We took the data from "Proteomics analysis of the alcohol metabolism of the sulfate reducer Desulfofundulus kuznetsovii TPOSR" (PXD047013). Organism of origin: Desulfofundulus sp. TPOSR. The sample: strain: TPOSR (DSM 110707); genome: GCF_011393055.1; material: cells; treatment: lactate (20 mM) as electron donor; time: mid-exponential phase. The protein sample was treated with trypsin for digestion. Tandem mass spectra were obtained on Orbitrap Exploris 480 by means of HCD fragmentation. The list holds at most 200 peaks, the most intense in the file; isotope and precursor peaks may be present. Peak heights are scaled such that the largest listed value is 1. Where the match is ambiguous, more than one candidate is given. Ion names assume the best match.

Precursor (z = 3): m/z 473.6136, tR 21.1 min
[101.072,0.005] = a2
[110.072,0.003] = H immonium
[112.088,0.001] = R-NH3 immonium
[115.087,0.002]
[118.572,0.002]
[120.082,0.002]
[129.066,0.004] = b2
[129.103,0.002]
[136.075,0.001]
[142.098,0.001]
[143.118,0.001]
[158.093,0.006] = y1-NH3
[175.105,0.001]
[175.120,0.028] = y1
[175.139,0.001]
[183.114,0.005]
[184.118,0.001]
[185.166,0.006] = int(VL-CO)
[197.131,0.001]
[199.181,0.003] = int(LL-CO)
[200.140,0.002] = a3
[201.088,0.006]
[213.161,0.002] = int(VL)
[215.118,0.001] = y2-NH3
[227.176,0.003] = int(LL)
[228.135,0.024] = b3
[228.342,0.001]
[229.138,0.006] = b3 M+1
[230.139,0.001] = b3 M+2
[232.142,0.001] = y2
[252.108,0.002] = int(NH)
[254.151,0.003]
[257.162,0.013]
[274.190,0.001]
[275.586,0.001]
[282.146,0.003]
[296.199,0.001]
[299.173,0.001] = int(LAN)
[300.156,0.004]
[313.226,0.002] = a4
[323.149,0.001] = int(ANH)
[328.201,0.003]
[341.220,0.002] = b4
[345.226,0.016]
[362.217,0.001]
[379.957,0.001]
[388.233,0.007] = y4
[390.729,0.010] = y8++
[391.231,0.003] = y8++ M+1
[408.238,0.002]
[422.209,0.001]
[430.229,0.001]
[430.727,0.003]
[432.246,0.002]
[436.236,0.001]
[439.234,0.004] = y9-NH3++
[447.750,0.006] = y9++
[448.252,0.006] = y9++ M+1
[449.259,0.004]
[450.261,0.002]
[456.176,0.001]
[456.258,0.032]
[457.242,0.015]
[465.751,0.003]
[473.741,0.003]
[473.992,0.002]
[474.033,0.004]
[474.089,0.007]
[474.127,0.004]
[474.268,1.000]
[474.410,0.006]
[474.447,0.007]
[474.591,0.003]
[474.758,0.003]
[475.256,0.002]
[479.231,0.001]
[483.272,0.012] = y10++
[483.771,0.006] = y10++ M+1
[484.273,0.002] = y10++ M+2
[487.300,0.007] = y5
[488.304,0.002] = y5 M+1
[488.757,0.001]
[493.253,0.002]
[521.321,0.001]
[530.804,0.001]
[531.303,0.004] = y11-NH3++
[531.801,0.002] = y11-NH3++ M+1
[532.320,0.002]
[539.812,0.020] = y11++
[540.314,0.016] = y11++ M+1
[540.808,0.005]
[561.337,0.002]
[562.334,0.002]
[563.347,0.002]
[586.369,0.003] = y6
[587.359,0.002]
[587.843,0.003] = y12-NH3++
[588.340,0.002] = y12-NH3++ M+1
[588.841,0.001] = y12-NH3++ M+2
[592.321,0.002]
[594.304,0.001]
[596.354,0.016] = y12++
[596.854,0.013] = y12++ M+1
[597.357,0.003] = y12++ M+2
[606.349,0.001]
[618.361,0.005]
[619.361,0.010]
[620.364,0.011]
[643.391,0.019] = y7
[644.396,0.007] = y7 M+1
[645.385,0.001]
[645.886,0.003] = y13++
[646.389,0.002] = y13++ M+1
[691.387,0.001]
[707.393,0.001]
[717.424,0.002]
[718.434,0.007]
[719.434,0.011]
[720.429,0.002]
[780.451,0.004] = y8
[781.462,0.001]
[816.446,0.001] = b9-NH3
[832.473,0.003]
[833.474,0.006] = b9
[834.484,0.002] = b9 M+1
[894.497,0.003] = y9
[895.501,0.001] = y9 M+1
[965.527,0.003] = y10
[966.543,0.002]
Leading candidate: GAVLLANHGVVGVGR
Confidence: confident, 99%
Elemental formula: C62H107N21O17 | Monoisotopic mass: 1417.8154 Da | Mass error: +2.5 ppm | Explained intensity: 19% | Bond coverage: 12 of 14 | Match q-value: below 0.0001 | Order taken from the database: G1-A2, G12-V13